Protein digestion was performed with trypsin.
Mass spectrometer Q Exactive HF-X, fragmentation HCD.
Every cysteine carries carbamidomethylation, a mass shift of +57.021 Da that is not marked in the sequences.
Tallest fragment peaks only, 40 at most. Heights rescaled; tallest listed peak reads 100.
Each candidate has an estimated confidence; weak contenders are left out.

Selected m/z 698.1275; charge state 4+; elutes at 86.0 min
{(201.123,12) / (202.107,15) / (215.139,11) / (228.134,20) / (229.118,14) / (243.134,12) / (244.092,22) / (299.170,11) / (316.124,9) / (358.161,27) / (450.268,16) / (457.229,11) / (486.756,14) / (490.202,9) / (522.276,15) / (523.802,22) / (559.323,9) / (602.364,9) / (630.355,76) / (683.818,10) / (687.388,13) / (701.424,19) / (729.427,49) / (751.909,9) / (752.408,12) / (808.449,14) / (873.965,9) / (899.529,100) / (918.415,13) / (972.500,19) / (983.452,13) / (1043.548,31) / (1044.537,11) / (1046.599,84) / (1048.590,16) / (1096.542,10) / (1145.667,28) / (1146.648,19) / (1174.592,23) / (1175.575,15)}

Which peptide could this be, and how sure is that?
SRTLTAVQDAMLEDLVFPTEIVGKR
Confidence: very high, 99%

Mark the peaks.
m/z 201.12: DL-CO internal
m/z 215.14: TL internal
m/z 228.13: VQ internal
m/z 229.12: DL internal
m/z 243.13: LE internal
m/z 244.09: QD internal
m/z 299.17: AVQ internal
m/z 358.16: LED internal
m/z 450.27: y8++
m/z 457.23: EDLV internal
m/z 486.76: b9++
m/z 522.28: b10++
m/z 523.80: y9++
m/z 559.32: b5
m/z 602.36: a6
m/z 630.36: b6
m/z 687.39: y12++
m/z 701.42: y6
m/z 729.43: b7
m/z 751.91: y13++
m/z 752.41: y13++ 13C
m/z 808.45: y14++
m/z 873.97: y15++
m/z 899.53: y8
m/z 972.50: b9
m/z 1043.55: b10
m/z 1046.60: y9
m/z 1145.67: y10
m/z 1174.59: b11

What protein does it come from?
40S ribosomal protein S7 (Esi_0055_0017, D7G463), residues 637 to 661.

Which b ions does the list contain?
b5, b6, b7, b9, b10 and b11.